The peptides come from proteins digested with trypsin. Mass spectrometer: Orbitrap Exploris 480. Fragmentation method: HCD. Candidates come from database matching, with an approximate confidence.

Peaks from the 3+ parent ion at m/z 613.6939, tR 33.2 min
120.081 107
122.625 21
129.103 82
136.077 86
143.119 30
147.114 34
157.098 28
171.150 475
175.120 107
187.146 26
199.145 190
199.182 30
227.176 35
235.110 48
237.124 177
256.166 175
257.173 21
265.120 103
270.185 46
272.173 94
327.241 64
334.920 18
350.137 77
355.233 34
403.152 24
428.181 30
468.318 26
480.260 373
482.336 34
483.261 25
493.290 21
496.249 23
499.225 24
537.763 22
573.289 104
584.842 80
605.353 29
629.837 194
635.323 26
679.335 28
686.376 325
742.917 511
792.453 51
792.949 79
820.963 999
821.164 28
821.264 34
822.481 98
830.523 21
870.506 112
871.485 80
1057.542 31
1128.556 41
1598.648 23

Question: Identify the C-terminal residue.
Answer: Arginine, R.

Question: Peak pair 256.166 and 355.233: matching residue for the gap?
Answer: The difference is 99.067, which corresponds to valine (V), residue mass 99.068.

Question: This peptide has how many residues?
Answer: The peptide is 17 residues long.

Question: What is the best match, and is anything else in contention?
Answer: VVGVLLLADAPRPYAER 99%

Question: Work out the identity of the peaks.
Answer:
- 129.10: int VG-CO
- 136.08: immonium Y
- 157.10: int VG
- 171.15: a2
- 175.12: y1
- 199.15: b2
- 199.18: int LL-CO
- 227.18: int LL
- 235.11: int YA
- 256.17: b3
- 270.19: int GVL
- 327.24: a4
- 355.23: b4
- 468.32: b5
- 480.26: y8 2+
- 573.29: y10 2+
- 629.84: y11 2+
- 635.32: y5
- 686.38: y12 2+
- 742.92: y13 2+
- 792.45: y14 2+
- 792.95: y14 2+ isotope
- 820.96: y15 2+
- 870.51: y16 2+
- 1128.56: y10-NH3

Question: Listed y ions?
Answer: y1, y5, y8, y10, y11, y12, y13, y14, y15 and y16.

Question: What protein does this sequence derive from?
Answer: histidine kinase (C3Y92_03180, A0A4P6HIE4, Solidesulfovibrio carbinolicus), residues 469 to 485.

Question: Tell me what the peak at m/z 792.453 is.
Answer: The peak at m/z 792.453 is y14 2+: the last 14 residues (VLLLADAPRPYAER), charge 2+.